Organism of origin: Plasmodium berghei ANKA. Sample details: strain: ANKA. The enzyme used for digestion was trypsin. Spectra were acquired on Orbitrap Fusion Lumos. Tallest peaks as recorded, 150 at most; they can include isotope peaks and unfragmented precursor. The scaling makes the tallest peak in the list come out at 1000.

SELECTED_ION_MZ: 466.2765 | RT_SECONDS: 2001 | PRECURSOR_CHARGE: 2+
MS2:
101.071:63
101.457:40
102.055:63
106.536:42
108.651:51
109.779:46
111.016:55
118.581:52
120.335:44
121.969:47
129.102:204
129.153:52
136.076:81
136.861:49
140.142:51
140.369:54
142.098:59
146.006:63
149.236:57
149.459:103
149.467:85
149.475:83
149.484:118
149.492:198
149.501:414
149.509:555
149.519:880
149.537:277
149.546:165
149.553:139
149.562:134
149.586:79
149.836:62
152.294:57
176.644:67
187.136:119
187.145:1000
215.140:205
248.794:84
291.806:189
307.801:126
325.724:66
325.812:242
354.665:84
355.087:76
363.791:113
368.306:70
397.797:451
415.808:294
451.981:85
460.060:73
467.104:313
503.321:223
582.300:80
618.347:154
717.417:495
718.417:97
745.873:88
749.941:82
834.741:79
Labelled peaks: 129.10 y1-H2O, 187.15 a2, 215.14 b2, 503.32 y4, 618.35 y5, 717.42 y6, 718.42 y6 isotope
Rank 1: TIVDIKDK
Match probability: 0.90
Not ruled out: none close
Chemical formula: C41H74N10O14
Calculated monoisotopic mass: 930.5386 Da
Mass error: -0.2 ppm
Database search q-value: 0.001
Taxon: Plasmodium berghei
Measured neutral mass: 930.538 Da